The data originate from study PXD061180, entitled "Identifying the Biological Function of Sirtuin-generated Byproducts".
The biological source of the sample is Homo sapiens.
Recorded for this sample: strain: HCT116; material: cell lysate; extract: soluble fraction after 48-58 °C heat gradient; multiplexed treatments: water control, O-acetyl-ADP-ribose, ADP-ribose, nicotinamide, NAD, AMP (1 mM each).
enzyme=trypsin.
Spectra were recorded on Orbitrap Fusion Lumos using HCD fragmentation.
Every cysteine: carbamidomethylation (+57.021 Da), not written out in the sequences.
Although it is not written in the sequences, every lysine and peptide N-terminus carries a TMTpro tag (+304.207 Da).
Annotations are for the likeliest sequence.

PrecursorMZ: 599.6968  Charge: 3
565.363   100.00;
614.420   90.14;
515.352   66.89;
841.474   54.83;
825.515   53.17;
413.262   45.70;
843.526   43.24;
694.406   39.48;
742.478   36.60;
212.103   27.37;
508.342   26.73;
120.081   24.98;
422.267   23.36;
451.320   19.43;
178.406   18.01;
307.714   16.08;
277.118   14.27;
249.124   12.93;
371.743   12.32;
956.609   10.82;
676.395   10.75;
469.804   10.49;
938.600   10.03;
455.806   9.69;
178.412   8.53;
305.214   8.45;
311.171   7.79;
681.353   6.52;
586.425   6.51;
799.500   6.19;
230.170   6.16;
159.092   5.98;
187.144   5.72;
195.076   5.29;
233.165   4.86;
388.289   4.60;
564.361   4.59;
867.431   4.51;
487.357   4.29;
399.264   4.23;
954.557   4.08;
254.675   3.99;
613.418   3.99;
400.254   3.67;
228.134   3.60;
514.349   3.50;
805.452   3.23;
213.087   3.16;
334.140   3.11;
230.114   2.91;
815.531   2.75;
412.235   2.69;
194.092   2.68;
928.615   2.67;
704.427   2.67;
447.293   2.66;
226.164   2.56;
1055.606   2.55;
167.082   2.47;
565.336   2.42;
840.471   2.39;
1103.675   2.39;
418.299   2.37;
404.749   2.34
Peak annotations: 451.320 -> y1, 226.164 -> y1^2+, 508.342 -> y2, 254.675 -> y2^2+, 565.363 -> y3, 694.406 -> y4, 841.474 -> y5, 954.557 -> y6, 1055.606 -> y7, 515.352 -> b2, 614.420 -> b3, 742.478 -> b4, 843.526 -> b5, 956.609 -> b6, 1103.675 -> b7, 676.395 -> y4-18, 412.235 -> y5-18^2+, 825.515 -> b5-18, 938.600 -> b6-18, 487.357 -> a2, 586.425 -> a3, 815.531 -> a5, 928.615 -> a6, 212.103 -> int QT-18, 228.134 -> int VQ, 230.114 -> int QT, 249.124 -> int FE-28, 277.118 -> int FE, 334.140 -> int FEG, 120.081 -> Imm-F, 305.214 -> whole tag
Putative IDs:
1. PLVQTIFEGGK 99%
PTMs: only the fixed ones | Error: -0.4 ppm | Matched intensity: 74% | Bond coverage: 9 of 10 | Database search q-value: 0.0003 | Source protein: Kinesin-like protein KIF2C (KIF2C, Q99661) | Location: 331-341 | Taxon: Homo sapiens